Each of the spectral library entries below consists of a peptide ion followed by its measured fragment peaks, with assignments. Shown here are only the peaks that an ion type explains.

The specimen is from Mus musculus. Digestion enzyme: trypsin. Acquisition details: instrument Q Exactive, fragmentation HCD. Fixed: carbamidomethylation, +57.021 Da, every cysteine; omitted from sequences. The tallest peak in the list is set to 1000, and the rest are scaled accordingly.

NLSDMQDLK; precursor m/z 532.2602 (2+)
84.045(55) (immonium Q-NH3)
84.082(131) (immonium K-NH3)
86.097(689) (immonium L/I)
87.056(63) (a1)
88.040(214) (immonium D)
101.072(48) (immonium Q)
101.108(10) (immonium K)
104.053(70) (immonium M)
129.103(199) (y1-H2O)
130.087(75) (y1-NH3)
147.113(187) (y1)
173.129(37) (internal LS-CO)
183.113(175) (internal LS-H2O)
200.140(1000) (a2)
201.123(76) (internal LS)
211.108(37) (b2-NH3)
228.135(215) (b2)
244.093(29) (internal QD)
260.198(168) (y2)
298.140(17) (b3-NH3)
315.166(29) (b3)
334.110(13) (internal SDM)
375.132(52) (internal DMQ)
375.225(86) (y3)
490.164(15) (internal DMQD)
503.282(37) (y4)
634.324(120) (y5)
749.351(114) (y6)
836.382(610) (y7)
949.467(16) (y8)
Estimated confidence: very strong, 99%

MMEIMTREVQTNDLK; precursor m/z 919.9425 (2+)
129.103(501) (y1-H2O)
130.086(298) (y1-NH3)
147.113(594) (y1)
235.094(192) (a2)
242.187(69) (y2-H2O)
260.198(1000) (y2)
263.088(257) (b2)
329.183(199) (internal VQT)
331.124(80) (internal TND)
375.224(238) (y3)
392.130(318) (b3)
477.223(64) (a4)
489.268(110) (y4)
505.216(99) (b4)
590.314(230) (y5)
724.388(324) (y12^2)
788.893(78) (y13^2)
837.878(66) (b14-H2O^2)
854.419(67) (y14^2)
910.942(287) (p-H2O^2)
911.436(516) (p-NH3^2)
1022.444(95) (b8)
1121.517(239) (b9)
1249.566(353) (b10)
1334.670(102) (y11)
1350.634(103) (b11)
1579.704(941) (b13)
1692.747(325) (b14)
Estimated confidence: very strong, 99%